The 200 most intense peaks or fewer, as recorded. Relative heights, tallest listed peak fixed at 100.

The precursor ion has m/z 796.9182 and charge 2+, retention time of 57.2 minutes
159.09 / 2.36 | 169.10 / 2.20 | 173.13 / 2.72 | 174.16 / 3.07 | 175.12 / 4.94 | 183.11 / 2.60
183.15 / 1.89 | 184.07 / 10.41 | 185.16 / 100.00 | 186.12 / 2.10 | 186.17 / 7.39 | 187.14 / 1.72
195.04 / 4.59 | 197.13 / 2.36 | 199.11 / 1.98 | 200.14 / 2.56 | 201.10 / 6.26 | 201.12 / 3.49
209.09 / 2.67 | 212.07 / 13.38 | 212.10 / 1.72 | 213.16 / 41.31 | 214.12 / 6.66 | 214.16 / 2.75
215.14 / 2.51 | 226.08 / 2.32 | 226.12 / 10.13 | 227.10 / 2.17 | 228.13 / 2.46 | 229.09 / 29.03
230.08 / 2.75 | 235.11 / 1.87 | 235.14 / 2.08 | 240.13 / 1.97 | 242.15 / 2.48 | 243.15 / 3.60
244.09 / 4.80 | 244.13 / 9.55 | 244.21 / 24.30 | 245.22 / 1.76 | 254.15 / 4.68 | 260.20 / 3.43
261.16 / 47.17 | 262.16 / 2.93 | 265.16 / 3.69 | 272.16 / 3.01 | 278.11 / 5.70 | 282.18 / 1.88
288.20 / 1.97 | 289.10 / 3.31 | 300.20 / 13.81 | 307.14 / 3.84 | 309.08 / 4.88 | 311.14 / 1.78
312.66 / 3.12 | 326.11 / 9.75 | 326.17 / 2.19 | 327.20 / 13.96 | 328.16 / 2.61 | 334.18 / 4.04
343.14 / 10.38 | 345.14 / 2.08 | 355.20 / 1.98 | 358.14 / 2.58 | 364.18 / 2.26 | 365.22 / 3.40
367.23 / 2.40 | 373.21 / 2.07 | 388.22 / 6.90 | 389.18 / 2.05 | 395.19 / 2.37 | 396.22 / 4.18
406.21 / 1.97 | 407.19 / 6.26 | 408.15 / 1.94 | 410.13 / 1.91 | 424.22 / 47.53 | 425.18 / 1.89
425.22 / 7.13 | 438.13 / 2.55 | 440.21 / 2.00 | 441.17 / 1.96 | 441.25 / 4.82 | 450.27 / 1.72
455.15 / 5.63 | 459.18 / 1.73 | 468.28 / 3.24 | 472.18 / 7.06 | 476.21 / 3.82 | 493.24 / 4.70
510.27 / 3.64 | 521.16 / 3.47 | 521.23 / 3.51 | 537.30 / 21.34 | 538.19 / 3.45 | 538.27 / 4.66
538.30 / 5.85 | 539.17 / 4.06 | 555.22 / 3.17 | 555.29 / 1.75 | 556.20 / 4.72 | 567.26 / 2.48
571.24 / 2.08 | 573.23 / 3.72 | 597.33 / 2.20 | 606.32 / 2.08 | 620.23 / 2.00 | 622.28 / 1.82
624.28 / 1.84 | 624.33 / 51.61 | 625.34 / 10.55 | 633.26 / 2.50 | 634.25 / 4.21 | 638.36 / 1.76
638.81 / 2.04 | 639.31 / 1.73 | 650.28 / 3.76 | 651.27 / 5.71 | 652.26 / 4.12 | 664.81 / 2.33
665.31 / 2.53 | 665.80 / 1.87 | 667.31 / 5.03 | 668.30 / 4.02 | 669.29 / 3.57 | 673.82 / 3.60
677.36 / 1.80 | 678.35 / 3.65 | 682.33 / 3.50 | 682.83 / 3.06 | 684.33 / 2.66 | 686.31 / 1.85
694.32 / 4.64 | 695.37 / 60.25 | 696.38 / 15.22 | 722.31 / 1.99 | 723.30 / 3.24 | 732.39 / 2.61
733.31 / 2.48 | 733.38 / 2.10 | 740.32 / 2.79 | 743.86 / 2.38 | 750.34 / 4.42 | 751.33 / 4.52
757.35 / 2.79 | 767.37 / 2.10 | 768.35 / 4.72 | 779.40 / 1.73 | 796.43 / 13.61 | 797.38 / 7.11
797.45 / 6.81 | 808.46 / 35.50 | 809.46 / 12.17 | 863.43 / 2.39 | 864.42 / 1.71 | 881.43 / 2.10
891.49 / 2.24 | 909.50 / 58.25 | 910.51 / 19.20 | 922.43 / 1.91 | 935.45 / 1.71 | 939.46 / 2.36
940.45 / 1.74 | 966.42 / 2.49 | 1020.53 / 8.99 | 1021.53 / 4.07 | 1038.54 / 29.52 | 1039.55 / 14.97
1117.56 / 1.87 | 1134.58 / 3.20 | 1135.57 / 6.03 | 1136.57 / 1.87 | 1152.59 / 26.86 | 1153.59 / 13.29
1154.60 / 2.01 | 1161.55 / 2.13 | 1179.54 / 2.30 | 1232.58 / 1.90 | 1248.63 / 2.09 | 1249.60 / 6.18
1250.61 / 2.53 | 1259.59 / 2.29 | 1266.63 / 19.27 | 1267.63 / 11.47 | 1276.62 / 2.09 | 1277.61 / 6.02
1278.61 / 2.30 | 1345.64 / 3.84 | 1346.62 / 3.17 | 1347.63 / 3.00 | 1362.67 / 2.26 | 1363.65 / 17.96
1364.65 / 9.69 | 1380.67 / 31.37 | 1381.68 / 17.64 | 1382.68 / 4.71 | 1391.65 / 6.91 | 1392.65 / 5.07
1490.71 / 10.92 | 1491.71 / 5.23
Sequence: LVNNNETLASLYNK
Confidence: 0.99
Other candidates: none in contention
Mods: none | Theoretical neutral mass: 1591.8206 Da | Mass error: +0.8 ppm | Matched intensity: 68% | Bond coverage: 11 of 13 | Source protein: Long-chain-fatty-acid--CoA ligase, putative (EHI_185240, C4M3Z2) | Organism: Entamoeba histolytica | Measured neutral mass: 1591.822 Da | Order taken from the database: L1-V2, N13-K14
Peak identities:
185.16 → a2
695.37 → y6
909.50 → y8
624.33 → y5
424.22 → y3
261.16 → y2
213.16 → b2
808.46 → y7
1380.67 → y12
1038.54 → y9
229.09 → internal NN
1152.59 → y10
537.30 → y4
1266.63 → y11
910.51 → y8 13C
1363.65 → y12-17
1381.68 → y12 13C
696.38 → y6 13C
1039.55 → y9 13C
327.20 → b3
1153.59 → y10 13C
809.46 → y7 13C
1267.63 → y11 13C
625.34 → y5 13C
343.14 → internal NNN
1364.65 → y12-17 13C
244.13 → y2-17
1020.53 → y9-18
186.17 → a2 13C
425.22 → y3 13C
472.18 → internal NNNE
214.12 → internal VN
201.10 → internal NN-28
407.19 → y3-17
1249.60 → y11-17
538.30 → y4 13C
278.11 → internal YN
667.31 → b6-17
441.25 → b4
244.09 → internal NE
768.35 → b7-17
1382.68 → y12 13C2
254.15 → internal LAS-18
538.27 → b5-17
1021.53 → y9-18 13C
678.35 → y6-17
243.15 → y2-18
682.33 → y12-17(2+)
201.12 → internal SL
1134.58 → y10-18
682.83 → y12-17(2+) 13C
272.16 → internal LAS
262.16 → y2 13C
214.16 → b2 13C
173.13 → internal SL-28
684.33 → b6
328.16 → internal VNN
183.11 → internal SL-18
358.14 → internal NNE
1250.61 → y11-17 13C
215.14 → internal TL
197.13 → internal TL-18
226.08 → internal NE-18
1362.67 → y12-18
364.18 → internal SLY
891.49 → y8-18
186.12 → internal VN-28
881.43 → b8-17
767.37 → b7-18
1248.63 → y11-18
345.14 → internal NET
606.32 → y5-18
373.21 → internal TLAS
1154.60 → y10 13C2
406.21 → y3-18
677.36 → y6-18
555.29 → b5
459.18 → internal NNET
187.14 → internal TL-28

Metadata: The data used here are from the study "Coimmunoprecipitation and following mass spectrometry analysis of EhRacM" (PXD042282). The sample comes from Entamoeba histolytica HM-1:IMSS. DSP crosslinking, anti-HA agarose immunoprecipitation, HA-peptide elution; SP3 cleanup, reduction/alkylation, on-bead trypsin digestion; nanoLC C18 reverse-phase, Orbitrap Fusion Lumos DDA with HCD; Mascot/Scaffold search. The sample: strain: HM-1:IMSS; material: trophozoites; genotype: empty vector (pEhEx-HA mock); treatment: DSP crosslinking; medium: BIS medium; extract: anti-HA co-immunoprecipitation eluate. Cleavage enzyme: trypsin. For these measurements the instrument was Orbitrap Fusion Lumos.